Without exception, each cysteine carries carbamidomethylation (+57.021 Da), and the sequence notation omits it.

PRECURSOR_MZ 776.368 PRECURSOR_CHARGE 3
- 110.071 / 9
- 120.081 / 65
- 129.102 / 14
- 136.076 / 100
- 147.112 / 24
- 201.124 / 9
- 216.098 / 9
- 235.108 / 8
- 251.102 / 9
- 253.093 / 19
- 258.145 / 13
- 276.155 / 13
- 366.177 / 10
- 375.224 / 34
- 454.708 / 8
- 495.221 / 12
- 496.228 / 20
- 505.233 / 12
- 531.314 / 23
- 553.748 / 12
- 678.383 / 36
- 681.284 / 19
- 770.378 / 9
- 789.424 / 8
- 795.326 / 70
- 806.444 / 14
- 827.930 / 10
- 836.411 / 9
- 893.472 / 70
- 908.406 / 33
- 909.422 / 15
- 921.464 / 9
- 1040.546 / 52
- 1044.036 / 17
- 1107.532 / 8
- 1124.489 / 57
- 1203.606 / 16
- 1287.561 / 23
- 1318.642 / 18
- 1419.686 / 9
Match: DHIEADNLTDYFSQFGVVEK [near certain]
PTMs: none
Chemical formula: C104H151N25O36
Calculated mass: 2326.0754 Da
Explained intensity: 90%
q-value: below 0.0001
Order not shown by the fragments: D1-H2, A5-D6, G16-V17
What each peak is: 136.08 Y immonium | 893.47 y8 | 795.33 b7 | 120.08 F immonium | 1124.49 b10 | 1040.55 y9 | 678.38 y6 | 375.22 y3 | 908.41 b8 | 147.11 y1 | 531.31 y5 | 1287.56 b11 | 496.23 b9-H2O²⁺ | 681.28 b6 | 253.09 b2 | 1318.64 y11 | 1203.61 y10 | 806.44 y7 | 129.10 y1-H2O | 258.15 y2-H2O | 276.16 y2 | 505.23 b9²⁺ | 553.75 b10-H2O²⁺ | 495.22 b4 | 366.18 b3 | 1419.69 y12 | 110.07 H immonium | 216.10 SQ internal | 454.71 b8²⁺ | 789.42 y7-NH3 | 235.11 FS internal

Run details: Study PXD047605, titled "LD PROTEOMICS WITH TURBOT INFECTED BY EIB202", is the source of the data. The sample was prepared from Scophthalmus maximus. The sample: material: liver lipid droplets; time: 48 hours post-injection; treatment: PBS injection (control). Digest: trypsin. The instrument was Q Exactive HF, and the fragmentation method was HCD.